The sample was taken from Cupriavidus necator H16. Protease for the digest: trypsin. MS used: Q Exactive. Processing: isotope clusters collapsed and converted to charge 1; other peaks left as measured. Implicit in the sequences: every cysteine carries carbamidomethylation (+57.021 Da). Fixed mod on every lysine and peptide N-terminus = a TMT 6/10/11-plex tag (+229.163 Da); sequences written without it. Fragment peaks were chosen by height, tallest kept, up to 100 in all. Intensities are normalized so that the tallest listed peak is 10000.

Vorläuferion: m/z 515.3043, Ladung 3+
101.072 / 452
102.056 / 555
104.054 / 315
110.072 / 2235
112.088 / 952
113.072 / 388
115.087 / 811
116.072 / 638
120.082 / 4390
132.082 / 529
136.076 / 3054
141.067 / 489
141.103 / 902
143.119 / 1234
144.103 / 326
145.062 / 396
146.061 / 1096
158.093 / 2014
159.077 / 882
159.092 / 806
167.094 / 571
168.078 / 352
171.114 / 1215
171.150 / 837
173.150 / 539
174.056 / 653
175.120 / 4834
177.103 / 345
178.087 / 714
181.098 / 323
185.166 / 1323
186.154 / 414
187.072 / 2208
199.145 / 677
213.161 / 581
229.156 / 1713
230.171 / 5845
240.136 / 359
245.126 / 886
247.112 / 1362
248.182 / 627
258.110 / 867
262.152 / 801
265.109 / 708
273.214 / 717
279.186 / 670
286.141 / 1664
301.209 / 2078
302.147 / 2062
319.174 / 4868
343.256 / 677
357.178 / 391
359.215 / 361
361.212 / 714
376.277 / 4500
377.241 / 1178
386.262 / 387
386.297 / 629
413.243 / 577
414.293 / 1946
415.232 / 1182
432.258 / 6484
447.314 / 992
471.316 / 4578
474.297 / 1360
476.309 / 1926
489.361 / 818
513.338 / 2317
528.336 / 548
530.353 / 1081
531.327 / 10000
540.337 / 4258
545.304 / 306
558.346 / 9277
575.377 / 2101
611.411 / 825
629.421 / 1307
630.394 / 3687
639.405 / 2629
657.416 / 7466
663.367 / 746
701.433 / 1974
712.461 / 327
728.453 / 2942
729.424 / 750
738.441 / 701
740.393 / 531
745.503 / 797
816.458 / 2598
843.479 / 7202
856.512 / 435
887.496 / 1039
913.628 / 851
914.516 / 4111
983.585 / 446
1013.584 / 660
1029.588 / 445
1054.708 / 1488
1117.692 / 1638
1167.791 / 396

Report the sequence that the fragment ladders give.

The precursor is at m/z 515.3043, its charge is 3+, and its neutral mass is 1542.891 Da.

Starting from water plus a proton (19.018), the y series reads from the C-terminus:
y1 175.120: +156.102 = R
y2 262.152: +87.032 = S
y3 319.174: +57.022 = G
y4 432.258: +113.084 = L/I
y5 531.327: +99.069 = V
y6 630.394: +99.067 = V
y7 701.433: +71.039 = A
y8 816.458: +115.025 = D
y9 887.496: +71.038 = A
Whole peptide (MH+) minus the last y ion: 656.40 = a gap of unknown composition

Take a proton (1.007) as the start and read the b series from the N-terminus:
b1 301.209: +300.202 = A with the terminal +229.16
b2 414.293: +113.084 = L/I
b3 471.316: +57.023 = G
b4 558.346: +87.030 = S
b5 657.416: +99.070 = V
b6 728.453: +71.037 = A
b7 843.479: +115.026 = D
b8 914.516: +71.037 = A
b9 1013.584: +99.068 = V

Result: AIGSVADAVVIGSR, 1542.893 Da (calculated). The ladders do not distinguish L from I.

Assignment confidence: confident, 99%
Fragment matches: immonium R-NH3 (112.088); int. IG-CO (143.119); int. GS (145.062); y1-NH3 (158.093); int. AD-CO (159.077); int. IG (171.114); int. VV-CO (171.150); y1 (175.120); int. VI-CO (185.166); int. AD (187.072); int. VV (199.145); int. VI (213.161); whole tag (230.171); y2-NH3 (245.126); int. ADA (258.110); y2 (262.152); a1 (273.214); int. VAD (286.141); b1 (301.209); y3-NH3 (302.147); y3 (319.174); int. VADA (357.178); a2 (386.297); b2 (414.293); y4-NH3 (415.232); y4 (432.258); b3 (471.316); a4 (530.353); y5 (531.327); b4-H2O (540.337); b4 (558.346); a5 (629.421); y6 (630.394); b5-H2O (639.405); b5 (657.416); y7 (701.433); b6 (728.453); y8 (816.458); b7 (843.479); y9 (887.496); b8 (914.516); b9 (1013.584)